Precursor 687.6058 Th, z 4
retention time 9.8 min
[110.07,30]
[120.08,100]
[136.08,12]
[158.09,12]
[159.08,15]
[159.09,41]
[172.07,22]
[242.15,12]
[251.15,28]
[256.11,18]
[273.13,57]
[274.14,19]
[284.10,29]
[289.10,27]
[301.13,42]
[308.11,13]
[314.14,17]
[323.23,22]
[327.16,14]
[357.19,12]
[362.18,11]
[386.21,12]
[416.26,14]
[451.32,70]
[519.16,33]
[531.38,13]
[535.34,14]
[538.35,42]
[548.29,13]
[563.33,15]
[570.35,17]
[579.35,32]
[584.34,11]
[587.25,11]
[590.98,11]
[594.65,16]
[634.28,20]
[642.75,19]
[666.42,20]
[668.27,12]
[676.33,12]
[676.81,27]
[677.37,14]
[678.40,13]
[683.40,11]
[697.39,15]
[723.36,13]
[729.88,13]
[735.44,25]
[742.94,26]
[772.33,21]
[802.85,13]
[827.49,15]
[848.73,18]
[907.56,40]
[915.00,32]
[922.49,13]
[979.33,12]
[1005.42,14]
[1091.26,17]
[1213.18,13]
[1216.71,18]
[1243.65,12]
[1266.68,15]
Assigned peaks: 110.07 -> imm. H, 120.08 -> imm. F, 159.08 -> int(SA), 159.09 -> imm. W, 172.07 -> int(GN), 242.15 -> int(QL), 251.15 -> int(LH), 273.13 -> a2, 284.10 -> b2-NH3, 289.10 -> int(C[Carbamidomethyl]Q), 301.13 -> b2, 308.11 -> int(FC[Carbamidomethyl]), 314.14 -> int(AAGN), 451.32 -> y1, 538.35 -> y2, 570.35 -> y7-H2O^2, 579.35 -> y7^2, 587.25 -> b6, 666.42 -> y3, 735.44 -> y10^2, 772.33 -> b8, 907.56 -> y5, 915.00 -> y13^2
Best hit: NWSAAGNAFC[Carbamidomethyl]QAAQLHLQLQSK[TMTpro] (0.90)
Mods: carbamidomethylation on C10 and a TMTpro tag on K22
Chemical formula: C114[13C]7H188N34[15N]2O35S
Precursor mass error: +0.2 ppm
Backbone bonds with an ion: 10 of 21
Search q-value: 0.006
From protein: Alpha-soluble NSF attachment protein (NAPA, P54920)
Protein positions: 57-78
Precursor neutral mass: 2746.394 Da
Order not shown by the fragments: N1-W2, S3-G6, N7-A8, C10-A12, A13-L15, H16-L17, Q18-L19

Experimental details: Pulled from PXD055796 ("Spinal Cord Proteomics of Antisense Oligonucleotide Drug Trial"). The biological source of the sample is Homo sapiens. Sample details: run type: fraction series; material: spinal cord tissue; extract: high-pH reversed-phase peptide fraction; fraction: 06. Protease for the digest: trypsin. Instrument used: Orbitrap Astral. Fragmentation used: HCD.